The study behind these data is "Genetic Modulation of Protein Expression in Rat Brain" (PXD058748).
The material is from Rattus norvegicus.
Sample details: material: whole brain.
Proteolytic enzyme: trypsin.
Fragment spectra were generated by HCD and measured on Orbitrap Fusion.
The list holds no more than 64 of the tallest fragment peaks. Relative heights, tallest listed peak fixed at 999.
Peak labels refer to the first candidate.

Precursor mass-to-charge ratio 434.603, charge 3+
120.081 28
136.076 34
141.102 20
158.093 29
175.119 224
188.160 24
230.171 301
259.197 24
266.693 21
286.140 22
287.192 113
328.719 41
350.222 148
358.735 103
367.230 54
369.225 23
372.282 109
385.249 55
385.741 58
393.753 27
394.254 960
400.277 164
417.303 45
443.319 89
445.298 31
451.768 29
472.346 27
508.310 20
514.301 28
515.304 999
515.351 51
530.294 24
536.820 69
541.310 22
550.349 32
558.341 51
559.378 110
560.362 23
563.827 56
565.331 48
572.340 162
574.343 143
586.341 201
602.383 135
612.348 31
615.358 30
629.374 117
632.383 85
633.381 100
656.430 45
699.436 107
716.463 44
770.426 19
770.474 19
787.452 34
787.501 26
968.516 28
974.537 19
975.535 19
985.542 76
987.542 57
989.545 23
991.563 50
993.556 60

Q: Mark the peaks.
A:
175.119	y1 +R
266.693	y2^2 +K[+229.1629]
716.463	y4 +PS
358.735	y4^2
787.501	y5 +A
394.254	y5^2
451.768	y6^2 +D
508.310	y7^2 +L
287.192	b1 +[+229.1629]-G
400.277	b2 +L
515.304	b3 +D
586.341	b4 +A
770.426	b6 +PS
158.093	y1-NH3
515.351	y2-NH3
602.383	y3-NH3
699.436	y4-NH3
350.222	y4-NH3^2
770.474	y5-NH3
385.249	y5-H2O^2
385.741	y5-NH3^2
259.197	a1
372.282	a2
417.303	int(SK[+229.1629]-CO)
445.298	int(SK[+229.1629])
230.171	whole tag

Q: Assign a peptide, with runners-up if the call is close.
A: [+229.1629]-GLDAPSK[+229.1629]R (0.99)

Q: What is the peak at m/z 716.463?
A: What appears at m/z 716.463 is y4, namely the last 4 residues (PSKR), charge 1+.

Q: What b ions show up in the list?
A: b1, b2, b3, b4 and b6.